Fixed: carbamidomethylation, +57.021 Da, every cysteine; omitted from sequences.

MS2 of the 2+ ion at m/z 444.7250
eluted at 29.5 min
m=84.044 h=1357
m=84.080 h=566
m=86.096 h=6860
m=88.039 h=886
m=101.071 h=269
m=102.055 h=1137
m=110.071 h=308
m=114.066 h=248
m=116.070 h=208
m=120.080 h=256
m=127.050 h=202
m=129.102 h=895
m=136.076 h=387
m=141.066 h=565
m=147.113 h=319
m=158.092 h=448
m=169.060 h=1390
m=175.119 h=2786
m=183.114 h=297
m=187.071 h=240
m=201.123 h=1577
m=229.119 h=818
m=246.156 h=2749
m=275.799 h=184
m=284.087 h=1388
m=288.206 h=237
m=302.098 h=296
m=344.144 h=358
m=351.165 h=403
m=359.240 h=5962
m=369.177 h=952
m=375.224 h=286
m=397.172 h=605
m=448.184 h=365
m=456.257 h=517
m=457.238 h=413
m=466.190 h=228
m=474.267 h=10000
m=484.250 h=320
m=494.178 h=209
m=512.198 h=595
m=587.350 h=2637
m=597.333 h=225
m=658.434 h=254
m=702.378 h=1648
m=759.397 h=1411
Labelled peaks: y1 +R at 175.119, y2 +A at 246.156, y3 +L at 359.240, y4 +D at 474.267, y5 +L at 587.350, y6 +D at 702.378, y7 +G at 759.397, b2 +EG at 187.071, b3 +D at 302.098, y1-NH3 at 158.092, y4-H2O at 456.257, y4-NH3 at 457.238, b2-H2O at 169.060, b3-H2O at 284.087, b4-H2O at 397.172, b5-H2O at 512.198, a1 at 102.055, int DL-CO at 201.123, int DL at 229.119, int DLD at 344.144, immonium E-H2O at 84.044, immonium L/I at 86.096, immonium D at 88.039
Call: EGDLDLAR 0.99
Share of listed intensity explained: 85%
Bonds covered: 7 of 7
From protein: RNA recognition motif-containing protein (TGME49_304760, S8GDK9)
Protein positions: 743-750
Taxon: Toxoplasma gondii
Residues the ladder does not order: none

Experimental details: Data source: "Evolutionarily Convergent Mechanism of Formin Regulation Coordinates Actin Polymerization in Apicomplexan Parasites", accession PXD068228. Organism of origin: Toxoplasma gondii ME49. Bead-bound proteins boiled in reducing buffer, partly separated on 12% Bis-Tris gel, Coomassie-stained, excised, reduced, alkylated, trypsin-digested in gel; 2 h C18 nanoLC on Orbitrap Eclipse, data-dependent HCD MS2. Enzymatic digestion was performed using trypsin. The experiment used Orbitrap Eclipse as its mass spectrometer.